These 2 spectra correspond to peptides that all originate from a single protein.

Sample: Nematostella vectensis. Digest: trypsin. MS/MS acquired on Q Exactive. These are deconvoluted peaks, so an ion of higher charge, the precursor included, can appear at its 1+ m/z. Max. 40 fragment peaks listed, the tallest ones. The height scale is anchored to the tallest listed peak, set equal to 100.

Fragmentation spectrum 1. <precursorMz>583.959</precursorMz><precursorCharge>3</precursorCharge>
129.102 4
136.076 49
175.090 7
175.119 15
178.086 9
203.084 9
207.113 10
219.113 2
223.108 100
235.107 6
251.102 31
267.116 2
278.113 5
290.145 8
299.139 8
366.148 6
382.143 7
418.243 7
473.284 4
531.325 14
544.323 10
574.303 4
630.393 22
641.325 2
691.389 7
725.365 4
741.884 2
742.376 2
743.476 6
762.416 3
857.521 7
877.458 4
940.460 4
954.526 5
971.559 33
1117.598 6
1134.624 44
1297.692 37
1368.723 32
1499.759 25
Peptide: SYMAYYNNLVLKDR
Confidence: confident, 99%
Annotated peaks: a2 at 223.108 | imm Y at 136.076 | y9 at 1134.624 | y10 at 1297.692 | y8 at 971.559 | y11 at 1368.723 | b2 at 251.102 | y12 at 1499.759 | y5 at 630.393 | y1 at 175.119 | y4 at 531.325 | int. AY-CO at 207.113 | int. MA at 203.084 | y2 at 290.145 | int. MA-CO at 175.090 | y7 at 857.521 | b3 at 382.143 | y3 at 418.243 | int. AY at 235.107 | int. YMA at 366.148 | y6 at 743.476 | y9-NH3 at 1117.598 | y8-NH3 at 954.526 | int. YN at 278.113

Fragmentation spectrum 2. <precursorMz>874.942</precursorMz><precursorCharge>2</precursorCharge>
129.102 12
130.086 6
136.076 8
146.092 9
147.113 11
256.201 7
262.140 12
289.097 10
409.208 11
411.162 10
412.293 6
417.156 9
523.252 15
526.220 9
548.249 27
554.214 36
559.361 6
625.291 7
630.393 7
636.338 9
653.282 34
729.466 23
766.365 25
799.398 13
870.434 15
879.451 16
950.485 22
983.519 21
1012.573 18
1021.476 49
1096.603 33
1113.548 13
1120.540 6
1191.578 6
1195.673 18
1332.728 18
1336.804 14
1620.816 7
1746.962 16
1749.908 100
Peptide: [+57.0215]-AC[+57.0215]QHVILAYLNFDK
Confidence: probable, 90%
Annotated peaks: b4 at 554.214 | b5 at 653.282 | y9 at 1096.603 | b6 at 766.365 | b8 at 950.485 | y8 at 983.519 | y10 at 1195.673 | y11 at 1332.728 | b7 at 879.451 | y7 at 870.434 | y4 at 523.252 | y6 at 799.398 | b9 at 1113.548 | y2 at 262.140 | y1-H2O at 129.102 | y3 at 409.208 | y1 at 147.113 | b2 at 289.097 | a4 at 526.220 | y5 at 636.338 | b3 at 417.156 | imm Y at 136.076 | y13 at 1620.816 | a5 at 625.291 | y1-NH3 at 130.086

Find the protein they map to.
Vitellogenin (NEMVEDRAFT_v1g205229, A7S177).

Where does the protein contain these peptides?
ACQHVILAYLNFDK (577-590), SYMAYYNNLVLKDR (678-691).

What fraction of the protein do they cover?
Residues covered: 28; residues in the protein: 1488; coverage: 2%.